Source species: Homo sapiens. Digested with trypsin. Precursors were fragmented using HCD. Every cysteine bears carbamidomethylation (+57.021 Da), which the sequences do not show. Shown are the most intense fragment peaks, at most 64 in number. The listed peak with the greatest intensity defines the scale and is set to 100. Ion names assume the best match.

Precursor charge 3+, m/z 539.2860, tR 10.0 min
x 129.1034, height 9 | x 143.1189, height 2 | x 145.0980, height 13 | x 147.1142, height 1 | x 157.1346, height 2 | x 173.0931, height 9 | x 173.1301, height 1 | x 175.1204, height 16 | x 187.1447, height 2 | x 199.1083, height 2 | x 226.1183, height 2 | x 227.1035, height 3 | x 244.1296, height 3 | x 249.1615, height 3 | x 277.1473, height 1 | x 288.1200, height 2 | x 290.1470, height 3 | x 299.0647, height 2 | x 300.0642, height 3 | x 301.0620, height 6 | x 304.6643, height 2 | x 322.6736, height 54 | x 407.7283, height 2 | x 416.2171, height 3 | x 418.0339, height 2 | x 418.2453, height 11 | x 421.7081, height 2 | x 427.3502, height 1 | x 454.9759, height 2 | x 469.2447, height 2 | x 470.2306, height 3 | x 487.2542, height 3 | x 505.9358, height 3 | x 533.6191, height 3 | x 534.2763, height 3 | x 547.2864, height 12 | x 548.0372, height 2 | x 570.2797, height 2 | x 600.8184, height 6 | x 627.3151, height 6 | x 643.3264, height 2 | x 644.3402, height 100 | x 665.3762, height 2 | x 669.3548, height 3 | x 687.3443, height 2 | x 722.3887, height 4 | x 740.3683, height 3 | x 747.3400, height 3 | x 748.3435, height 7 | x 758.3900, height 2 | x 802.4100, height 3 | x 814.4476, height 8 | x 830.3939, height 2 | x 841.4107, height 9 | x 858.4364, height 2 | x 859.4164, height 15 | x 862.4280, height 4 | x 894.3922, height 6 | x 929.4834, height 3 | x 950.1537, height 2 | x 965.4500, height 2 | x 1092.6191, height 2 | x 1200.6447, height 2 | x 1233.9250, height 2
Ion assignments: 145.0980 [a2] | 173.0931 [b2] | 175.1204 [y1] | 199.1083 [PE-CO internal] | 227.1035 [PE internal] | 244.1296 [b5²⁺] | 288.1200 [b3] | 290.1470 [y2] | 322.6736 [y5²⁺] | 407.7283 [y7²⁺] | 416.2171 [b4] | 418.2453 [y3] | 421.7081 [b9-NH3²⁺] | 469.2447 [b5-H2O] | 470.2306 [b5-NH3] | 487.2542 [b5] | 547.2864 [y4] | 600.8184 [y11²⁺] | 627.3151 [y5-NH3] | 644.3402 [y5] | 669.3548 [b7-H2O] | 722.3887 [y13²⁺] | 802.4100 [b8] | 814.4476 [y7] | 841.4107 [b9-H2O] | 859.4164 [b9] | 929.4834 [y8] | 1200.6447 [y11]
Interpretation: TADKATVN[Deamidated]GLPEKDR
Confidence: 99%
Modifications: deamidation on N8
Formula: C67H114N20O26
Calculated monoisotopic mass: 1614.8213 Da
Explained intensity: 75%
Protein: Leukocyte-associated immunoglobulin-like receptor 1 (LAIR1, Q6GTX8)
Location: 220-234
Organism: Homo sapiens
Neutral mass: 1614.836 Da
Order taken from the database: T1-A2, T6-V7